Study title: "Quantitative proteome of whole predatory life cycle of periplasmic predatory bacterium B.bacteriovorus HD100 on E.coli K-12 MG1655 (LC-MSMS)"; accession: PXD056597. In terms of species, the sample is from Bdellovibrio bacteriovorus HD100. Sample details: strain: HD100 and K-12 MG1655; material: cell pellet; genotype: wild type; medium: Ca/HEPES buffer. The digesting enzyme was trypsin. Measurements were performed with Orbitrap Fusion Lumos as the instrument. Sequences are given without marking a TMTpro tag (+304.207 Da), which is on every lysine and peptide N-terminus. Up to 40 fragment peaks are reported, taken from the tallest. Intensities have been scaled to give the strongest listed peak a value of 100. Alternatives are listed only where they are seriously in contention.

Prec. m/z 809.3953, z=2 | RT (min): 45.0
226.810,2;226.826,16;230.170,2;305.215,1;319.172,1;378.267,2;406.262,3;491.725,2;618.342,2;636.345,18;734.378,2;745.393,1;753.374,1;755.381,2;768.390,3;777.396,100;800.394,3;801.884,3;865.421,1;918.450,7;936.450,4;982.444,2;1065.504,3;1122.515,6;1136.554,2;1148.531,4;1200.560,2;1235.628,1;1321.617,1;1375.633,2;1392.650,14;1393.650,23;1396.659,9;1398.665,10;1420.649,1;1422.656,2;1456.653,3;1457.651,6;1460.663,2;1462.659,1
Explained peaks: 319.172 = y3 +GSR | 636.345 = y6 +FAV | 865.421 = y8 +ND | 936.450 = y9 +A | 1065.504 = y10 +E | 406.262 = b1 +T | 753.374 = b4 +M[+15.9949]EA | 982.444 = b6 +ND | 1200.560 = b8 +FA | 618.342 = y6-H2O | 918.450 = y9-H2O | 1148.531 = y11-CH4SO | 1136.554 = b8-CH4SO | 1235.628 = b9-CH4SO | 378.267 = a1 | 777.396 = precursor-CH4SO++ | 800.394 = precursor-H2O++ | 305.215 = cleaved tag
Match: TM[+15.9949]EANDFAVGSR
Reliability: 0.99
Molecular formula: C61[13C]7H109N17[15N]2O24S; Calculated monoisotopic mass: 1616.7789 Da; Precursor error: -1.8 ppm; Share of listed intensity explained: 58%; Backbone bonds with an ion: 7 of 11; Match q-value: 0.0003; Protein: Putative glycosyl transferase (Bd1561, Q6MMR3); Observed mass: 1616.776 Da; Order not fixed by the main ion series: N5-D6, F7-A8, G10-R12